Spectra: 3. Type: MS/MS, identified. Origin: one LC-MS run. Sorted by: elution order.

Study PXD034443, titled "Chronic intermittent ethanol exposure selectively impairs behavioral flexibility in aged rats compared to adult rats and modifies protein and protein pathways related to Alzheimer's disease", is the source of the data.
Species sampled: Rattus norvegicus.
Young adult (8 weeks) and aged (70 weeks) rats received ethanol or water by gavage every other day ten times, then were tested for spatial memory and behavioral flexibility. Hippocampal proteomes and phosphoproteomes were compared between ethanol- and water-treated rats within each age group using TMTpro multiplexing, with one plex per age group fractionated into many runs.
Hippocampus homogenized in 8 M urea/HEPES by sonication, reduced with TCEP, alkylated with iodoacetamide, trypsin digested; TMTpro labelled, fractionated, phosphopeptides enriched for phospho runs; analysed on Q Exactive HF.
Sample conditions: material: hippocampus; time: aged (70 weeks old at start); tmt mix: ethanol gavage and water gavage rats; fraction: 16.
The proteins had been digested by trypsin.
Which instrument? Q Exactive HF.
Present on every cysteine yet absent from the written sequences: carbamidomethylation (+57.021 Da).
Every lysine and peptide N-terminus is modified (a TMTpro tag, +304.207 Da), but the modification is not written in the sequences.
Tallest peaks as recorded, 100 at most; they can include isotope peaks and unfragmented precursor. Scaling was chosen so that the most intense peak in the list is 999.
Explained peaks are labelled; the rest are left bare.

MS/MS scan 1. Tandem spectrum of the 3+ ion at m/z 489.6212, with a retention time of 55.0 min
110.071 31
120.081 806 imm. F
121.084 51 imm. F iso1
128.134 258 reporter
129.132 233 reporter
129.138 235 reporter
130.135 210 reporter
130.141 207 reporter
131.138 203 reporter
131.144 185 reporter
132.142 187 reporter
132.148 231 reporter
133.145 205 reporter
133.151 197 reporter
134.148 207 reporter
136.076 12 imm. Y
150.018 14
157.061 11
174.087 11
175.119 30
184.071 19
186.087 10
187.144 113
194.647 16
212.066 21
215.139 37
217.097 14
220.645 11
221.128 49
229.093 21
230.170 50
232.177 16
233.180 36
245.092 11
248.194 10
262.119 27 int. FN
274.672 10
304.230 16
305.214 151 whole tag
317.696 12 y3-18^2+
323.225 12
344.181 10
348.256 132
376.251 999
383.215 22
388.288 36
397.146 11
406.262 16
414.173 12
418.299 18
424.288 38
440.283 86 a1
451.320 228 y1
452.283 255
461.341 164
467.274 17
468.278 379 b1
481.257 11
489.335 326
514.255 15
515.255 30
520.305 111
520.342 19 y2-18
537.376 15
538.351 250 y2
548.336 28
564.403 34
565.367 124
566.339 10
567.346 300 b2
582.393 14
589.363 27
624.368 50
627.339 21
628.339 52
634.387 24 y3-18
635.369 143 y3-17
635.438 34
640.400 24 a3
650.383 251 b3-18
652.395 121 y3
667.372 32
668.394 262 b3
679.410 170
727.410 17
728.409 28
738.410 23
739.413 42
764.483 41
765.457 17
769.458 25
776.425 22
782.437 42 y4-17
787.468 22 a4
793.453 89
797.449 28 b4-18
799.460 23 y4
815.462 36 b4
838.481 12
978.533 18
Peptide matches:
- YVTFNSK (99%)

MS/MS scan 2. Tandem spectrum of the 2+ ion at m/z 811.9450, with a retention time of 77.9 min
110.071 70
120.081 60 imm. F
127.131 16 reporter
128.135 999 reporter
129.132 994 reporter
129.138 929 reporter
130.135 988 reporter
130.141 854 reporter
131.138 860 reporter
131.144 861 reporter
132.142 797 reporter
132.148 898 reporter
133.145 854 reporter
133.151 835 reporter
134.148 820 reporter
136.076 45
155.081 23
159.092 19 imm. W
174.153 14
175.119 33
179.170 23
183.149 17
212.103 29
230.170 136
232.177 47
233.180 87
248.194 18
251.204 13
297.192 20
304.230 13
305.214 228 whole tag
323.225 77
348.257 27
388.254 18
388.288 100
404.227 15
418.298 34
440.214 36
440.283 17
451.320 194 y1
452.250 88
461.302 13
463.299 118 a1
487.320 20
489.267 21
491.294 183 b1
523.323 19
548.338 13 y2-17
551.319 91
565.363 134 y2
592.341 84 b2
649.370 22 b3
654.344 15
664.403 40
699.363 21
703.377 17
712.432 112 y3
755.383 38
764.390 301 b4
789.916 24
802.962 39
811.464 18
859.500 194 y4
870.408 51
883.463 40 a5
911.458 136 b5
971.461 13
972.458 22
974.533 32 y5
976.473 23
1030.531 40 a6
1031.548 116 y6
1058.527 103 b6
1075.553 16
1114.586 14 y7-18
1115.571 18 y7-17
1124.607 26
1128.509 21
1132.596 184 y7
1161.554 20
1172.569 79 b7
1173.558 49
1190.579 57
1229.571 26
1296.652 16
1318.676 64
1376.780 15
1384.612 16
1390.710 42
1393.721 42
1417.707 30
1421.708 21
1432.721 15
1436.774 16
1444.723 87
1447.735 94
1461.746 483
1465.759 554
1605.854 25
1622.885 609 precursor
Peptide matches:
- WTGDFFNK (99%)

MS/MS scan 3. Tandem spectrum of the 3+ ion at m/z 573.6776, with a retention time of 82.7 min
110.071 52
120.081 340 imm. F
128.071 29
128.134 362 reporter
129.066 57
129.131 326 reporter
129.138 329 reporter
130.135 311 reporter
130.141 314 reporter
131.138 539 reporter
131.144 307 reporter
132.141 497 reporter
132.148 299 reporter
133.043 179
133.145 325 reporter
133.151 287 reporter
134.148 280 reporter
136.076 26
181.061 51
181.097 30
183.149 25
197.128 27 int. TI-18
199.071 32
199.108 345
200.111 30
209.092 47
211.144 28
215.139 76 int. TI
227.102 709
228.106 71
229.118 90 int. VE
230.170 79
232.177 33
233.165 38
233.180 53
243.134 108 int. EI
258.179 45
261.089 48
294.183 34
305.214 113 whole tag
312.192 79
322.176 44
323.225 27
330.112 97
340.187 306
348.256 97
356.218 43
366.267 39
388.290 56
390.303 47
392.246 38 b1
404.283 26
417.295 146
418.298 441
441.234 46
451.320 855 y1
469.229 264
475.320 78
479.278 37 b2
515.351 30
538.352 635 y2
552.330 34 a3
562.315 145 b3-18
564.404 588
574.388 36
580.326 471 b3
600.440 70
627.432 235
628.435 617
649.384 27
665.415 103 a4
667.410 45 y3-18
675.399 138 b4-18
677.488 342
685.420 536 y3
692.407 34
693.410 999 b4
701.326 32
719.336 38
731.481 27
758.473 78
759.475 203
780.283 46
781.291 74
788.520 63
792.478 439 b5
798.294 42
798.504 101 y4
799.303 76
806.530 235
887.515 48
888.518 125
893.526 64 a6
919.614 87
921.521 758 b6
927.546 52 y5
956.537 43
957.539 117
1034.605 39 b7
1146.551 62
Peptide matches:
- SSTIVEIFSK (99%)